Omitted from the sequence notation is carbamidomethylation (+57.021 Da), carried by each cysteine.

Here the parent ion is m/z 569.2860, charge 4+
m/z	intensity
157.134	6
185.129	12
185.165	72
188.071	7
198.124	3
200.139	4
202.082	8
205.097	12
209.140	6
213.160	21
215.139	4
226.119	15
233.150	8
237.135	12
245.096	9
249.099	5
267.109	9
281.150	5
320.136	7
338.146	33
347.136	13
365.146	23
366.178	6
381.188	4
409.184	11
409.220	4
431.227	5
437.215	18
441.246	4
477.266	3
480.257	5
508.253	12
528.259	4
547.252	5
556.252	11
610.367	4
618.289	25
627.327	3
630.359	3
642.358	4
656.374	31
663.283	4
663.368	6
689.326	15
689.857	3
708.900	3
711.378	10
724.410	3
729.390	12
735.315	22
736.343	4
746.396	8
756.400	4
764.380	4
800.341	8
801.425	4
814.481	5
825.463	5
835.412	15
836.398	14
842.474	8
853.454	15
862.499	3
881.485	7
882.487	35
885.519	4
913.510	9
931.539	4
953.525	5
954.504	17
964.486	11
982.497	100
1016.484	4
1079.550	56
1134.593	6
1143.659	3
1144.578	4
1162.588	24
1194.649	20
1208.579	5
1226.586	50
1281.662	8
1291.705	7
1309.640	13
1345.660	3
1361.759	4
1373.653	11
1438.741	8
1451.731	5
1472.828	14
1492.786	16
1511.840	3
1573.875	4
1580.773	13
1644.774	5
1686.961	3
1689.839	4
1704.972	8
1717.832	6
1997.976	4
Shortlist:
- VIPERKVNEEPM(ox)FAAEHVY, probability 0.90
Molecular formula: C102H156N26O31S; Precursor error: -0.1 ppm; Intensity explained: 18%; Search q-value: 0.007; Residues whose order the peaks leave open: V1-I2, P3-E10, E16-H17, V18-Y19
Ion assignments: a2 (185.17); y5 (618.29); b2 (213.16); b10 (1194.65); y6 (689.33); y7 (836.40); b12 (1438.74); b11 (1291.71); y4 (547.25); y2 (281.15); y17-CH4SO (1997.98); y9-CH4SO (1016.48)

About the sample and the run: Biological source: Caenorhabditis elegans. Conditions of this sample: strain: syp-4::ha(ie29); gfp::cosa-1(meIs8); genotype: HA-tagged SYP-4, GFP-tagged COSA-1; material: meiotic nuclei from germline; time: young adult (48 hours after L1); medium: peptone-enriched nematode growth medium with E. coli OP50; treatment: bait: anti-HA antibody (SYP-4::HA); extract: anti-HA immunoprecipitation, in-gel digestion. Proteolysis: chymotrypsin.